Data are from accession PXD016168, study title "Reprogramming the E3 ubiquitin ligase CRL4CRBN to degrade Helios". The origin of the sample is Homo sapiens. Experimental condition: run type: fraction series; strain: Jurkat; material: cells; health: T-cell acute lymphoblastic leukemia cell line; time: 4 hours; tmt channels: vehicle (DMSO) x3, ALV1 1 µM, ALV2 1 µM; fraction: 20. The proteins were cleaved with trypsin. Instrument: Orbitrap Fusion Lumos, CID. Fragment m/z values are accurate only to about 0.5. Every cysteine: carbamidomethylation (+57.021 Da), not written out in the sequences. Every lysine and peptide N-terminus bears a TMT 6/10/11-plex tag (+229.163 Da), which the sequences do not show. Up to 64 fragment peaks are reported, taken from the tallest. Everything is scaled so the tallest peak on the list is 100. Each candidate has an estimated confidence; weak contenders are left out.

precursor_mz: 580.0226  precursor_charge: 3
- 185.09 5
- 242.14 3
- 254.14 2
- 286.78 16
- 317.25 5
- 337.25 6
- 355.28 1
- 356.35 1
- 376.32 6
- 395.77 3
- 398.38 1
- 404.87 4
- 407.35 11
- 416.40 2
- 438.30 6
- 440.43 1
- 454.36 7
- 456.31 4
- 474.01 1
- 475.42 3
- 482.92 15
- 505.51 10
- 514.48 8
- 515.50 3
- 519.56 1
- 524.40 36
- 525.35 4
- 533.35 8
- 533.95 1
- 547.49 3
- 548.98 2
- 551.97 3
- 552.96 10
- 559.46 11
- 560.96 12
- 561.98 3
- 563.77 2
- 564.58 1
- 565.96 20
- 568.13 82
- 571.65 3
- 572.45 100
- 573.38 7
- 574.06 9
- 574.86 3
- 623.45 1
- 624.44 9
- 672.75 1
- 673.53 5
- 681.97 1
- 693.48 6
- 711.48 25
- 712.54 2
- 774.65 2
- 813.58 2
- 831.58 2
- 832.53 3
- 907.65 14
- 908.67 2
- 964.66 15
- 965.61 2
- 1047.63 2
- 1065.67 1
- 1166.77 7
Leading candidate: SPPLSPVGTTPVK
Conf.: 0.99
Elemental formula: C74[13C]8H138N16[15N]2O22; Calculated mass: 1737.0442 Da; Mass error: +1.0 ppm; Explained intensity: 62%; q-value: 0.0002; From protein: Ashwin (C2orf49, Q9BVC5); Neutral mass: 1737.046 Da
Fragment ions: y3 at 572.45 | b9-H2O^2 at 524.40 | b5 or y12^2 at 711.48 | y3^2 at 286.78 | b8^2 at 482.92 | b8 at 964.66 | b7 at 907.65 | y6-H2O^2 at 407.35 | y8-H2O^2 at 505.51 | parent-H2O^3 at 574.06 | b4 at 624.44 | b9^2 at 533.35 | y8^2 at 514.48 | b10 at 1166.77 | b7^2 at 454.36 | y3 13C at 573.38 | y4^2 at 337.25 | b5-H2O at 693.48 | y1 at 376.32 | y4 at 673.53 | b1 at 317.25 | b6^2 at 404.87 | y2 at 475.42 | b6-H2O^2 at 395.77 | y6 at 831.58 | b8 13C at 965.61 | b7 13C at 908.67 | b9 at 1065.67